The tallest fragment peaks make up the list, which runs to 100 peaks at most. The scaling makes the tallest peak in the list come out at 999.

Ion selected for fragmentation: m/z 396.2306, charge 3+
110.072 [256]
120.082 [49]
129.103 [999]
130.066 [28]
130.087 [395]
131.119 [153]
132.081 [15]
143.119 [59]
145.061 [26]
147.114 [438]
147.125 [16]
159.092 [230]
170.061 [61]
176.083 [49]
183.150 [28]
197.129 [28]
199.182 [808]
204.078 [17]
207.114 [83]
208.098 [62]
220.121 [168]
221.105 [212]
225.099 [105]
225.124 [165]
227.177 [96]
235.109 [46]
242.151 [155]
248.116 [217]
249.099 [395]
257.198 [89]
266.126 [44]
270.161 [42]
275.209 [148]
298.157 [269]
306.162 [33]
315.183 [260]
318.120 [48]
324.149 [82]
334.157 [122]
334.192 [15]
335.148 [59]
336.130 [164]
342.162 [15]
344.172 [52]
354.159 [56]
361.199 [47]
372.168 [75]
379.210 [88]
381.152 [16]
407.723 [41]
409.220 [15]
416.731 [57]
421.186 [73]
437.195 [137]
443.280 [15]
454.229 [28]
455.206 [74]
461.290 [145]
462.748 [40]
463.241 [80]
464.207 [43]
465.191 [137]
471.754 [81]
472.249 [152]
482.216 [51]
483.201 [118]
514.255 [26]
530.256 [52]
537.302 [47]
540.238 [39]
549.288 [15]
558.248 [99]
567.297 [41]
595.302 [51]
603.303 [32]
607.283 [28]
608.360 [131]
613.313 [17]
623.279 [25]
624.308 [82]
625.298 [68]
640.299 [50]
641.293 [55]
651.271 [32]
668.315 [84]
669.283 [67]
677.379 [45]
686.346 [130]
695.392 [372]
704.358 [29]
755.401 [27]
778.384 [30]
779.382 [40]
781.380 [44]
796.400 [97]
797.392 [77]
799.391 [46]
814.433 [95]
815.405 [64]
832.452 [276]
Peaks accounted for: H immonium (110.072) | F immonium (120.082) | y1-H2O (129.103) | y1-NH3 (130.087) | y1 (147.114) | W immonium (159.092) | a2 (199.182) | b2 (227.177) | y2-H2O (257.198) | y2 (275.209) | int(HSF-H2O) (354.159) | int(HSF) (372.168) | int(LQH) (379.210) | y6-H2O++ (407.723) | y6++ (416.731) | int(SFW) (421.186) | y3-H2O (443.280) | y3 (461.290) | y7-H2O++ (471.754) | y7-NH3++ (472.249) | y8++ (537.302) | int(SFWK) (549.288) | int(HSFW) (558.248) | y4 (608.360) | y5-H2O (677.379) | y5 (695.392) | y6-H2O (814.433) | y6 (832.452)
Best match: LLQHSFWKK
Conf.: 99%
Other possibilities: none close
Elemental formula: C58H87N15O12 | Theoretical neutral mass: 1185.6659 Da | Precursor error: +3.5 ppm | Source protein: Serine/threonine-protein kinase ULK4 (ULK4, Q96C45) | Location: 274-282 | Residues the ladder does not order: none

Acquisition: Sample from Homo sapiens. Protein digestion was performed with trypsin. Fragment ions were generated by HCD.